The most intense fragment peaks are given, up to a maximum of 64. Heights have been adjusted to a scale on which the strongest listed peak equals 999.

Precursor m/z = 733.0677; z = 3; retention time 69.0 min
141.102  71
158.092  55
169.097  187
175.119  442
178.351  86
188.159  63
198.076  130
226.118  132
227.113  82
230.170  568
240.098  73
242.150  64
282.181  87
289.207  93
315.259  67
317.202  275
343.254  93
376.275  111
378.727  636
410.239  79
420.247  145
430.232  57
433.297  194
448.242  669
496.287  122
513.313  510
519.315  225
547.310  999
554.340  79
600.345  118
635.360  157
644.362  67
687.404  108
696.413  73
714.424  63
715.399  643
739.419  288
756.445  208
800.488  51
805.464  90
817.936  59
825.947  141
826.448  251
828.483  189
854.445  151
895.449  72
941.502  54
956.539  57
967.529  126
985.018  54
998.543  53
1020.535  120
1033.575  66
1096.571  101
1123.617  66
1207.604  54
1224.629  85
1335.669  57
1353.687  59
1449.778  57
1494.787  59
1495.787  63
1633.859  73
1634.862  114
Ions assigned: [(175.119, "y1 +R"), (513.313, "y4 +PQL"), (756.445, "y6 +SR"), (378.727, "y6++"), (825.947, "y14++"), (317.202, "b1 +(tmt)-S"), (448.242, "b2 +M"), (547.310, "b3 +V"), (644.362, "b4 +P"), (715.399, "b5 +A"), (828.483, "b6 +L"), (956.539, "b7 +Q"), (158.092, "y1-NH3"), (496.287, "y4-NH3"), (739.419, "y6-NH3"), (854.445, "y7-NH3"), (967.529, "y8-NH3"), (1096.571, "y9-NH3"), (1224.629, "y10-NH3"), (1633.859, "y14-NH3"), (430.232, "b2-H2O"), (289.207, "a1"), (420.247, "a2"), (519.315, "a3"), (687.404, "a5"), (800.488, "a6"), (141.102, "internal PA-CO"), (169.097, "internal PA"), (226.118, "internal PQ"), (242.150, "internal LQ"), (282.181, "internal PAL"), (410.239, "internal PALQ"), (230.170, "intact tag"), (826.448, "y14++ isotope"), (1634.862, "y14-NH3 isotope")]
Interpretation: (tmt)-SMVPALQQELDSRPQLR (prob. 99%)
Elemental formula: C91[13C]4H162N27[15N]O29S
Mass error: -3.4 ppm
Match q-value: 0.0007
From protein: Isochorismatase domain-containing protein 2 (ISOC2, Q96AB3)
Organism: Homo sapiens
Observed mass: 2196.181 Da
Specificity: one end was not made by the enzyme

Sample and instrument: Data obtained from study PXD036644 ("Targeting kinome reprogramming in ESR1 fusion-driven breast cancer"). The study covers Homo sapiens and Mus musculus. Sample details: material: patient-derived xenograft tumor; clinical group: ER-positive breast cancer; fraction: 04. The sample was digested using trypsin. Instrument: LTQ Orbitrap, HCD.